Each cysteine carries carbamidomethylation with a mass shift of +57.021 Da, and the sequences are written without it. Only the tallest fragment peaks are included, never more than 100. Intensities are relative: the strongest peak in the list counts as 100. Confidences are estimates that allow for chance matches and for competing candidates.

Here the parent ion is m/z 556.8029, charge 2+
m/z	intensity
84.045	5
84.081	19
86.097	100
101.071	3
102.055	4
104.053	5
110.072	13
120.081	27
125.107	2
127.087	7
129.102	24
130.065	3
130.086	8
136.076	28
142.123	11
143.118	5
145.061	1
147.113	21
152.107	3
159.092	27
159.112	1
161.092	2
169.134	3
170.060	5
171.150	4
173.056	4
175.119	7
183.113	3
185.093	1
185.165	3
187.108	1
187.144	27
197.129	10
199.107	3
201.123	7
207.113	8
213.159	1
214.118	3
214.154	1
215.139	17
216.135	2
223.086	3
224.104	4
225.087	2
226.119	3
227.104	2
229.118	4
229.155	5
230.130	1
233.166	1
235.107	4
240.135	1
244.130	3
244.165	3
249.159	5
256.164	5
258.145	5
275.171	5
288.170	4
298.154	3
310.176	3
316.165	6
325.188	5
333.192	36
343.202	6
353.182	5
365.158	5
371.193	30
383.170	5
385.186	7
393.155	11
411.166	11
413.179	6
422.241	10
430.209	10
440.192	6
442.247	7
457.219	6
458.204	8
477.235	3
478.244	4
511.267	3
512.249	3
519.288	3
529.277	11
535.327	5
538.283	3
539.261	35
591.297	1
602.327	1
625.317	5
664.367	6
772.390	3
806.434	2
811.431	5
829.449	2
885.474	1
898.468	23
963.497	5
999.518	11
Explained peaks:
- 147.113: y1 +K
- 275.171: y2 +Q
- 422.241: y3 +F
- 535.327: y4 +L
- 664.367: y5 +E
- 811.431: y6 +F
- 898.468: y7 +S
- 999.518: y8 +T
- 215.139: b2 +IT
- 129.102: y1-H2O
- 130.086: y1-NH3
- 258.145: y2-NH3
- 197.129: b2-H2O
- 187.144: a2
- 477.235: int SFEL
- 84.045: imm E-H2O
- 84.081: imm K-NH3
- 86.097: imm L/I
- 101.071: imm Q
- 102.055: imm E
- 120.081: imm F
Peptide call: ITSFELFQK, very strong, 99%
Theoretical neutral mass: 1111.5914 Da | Precursor error: -0.1 ppm | Explained intensity: 42% | Backbone bonds with an ion: 8 of 8 | Protein: Phospholipase B-like (NEMVEDRAFT_v1g167825, A7S8R6) | Location: 456-464 | Cleavage: one end was not made by the enzyme | Order not fixed by the main ion series: none

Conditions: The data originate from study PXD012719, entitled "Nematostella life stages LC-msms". Taxonomy: Nematostella vectensis. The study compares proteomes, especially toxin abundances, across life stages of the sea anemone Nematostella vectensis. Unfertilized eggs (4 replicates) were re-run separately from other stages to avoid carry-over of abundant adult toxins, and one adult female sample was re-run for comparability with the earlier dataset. The proteins had been digested by trypsin. The spectra were recorded on Q Exactive. These are deconvoluted peaks, so an ion of higher charge, the precursor included, can appear at its 1+ m/z.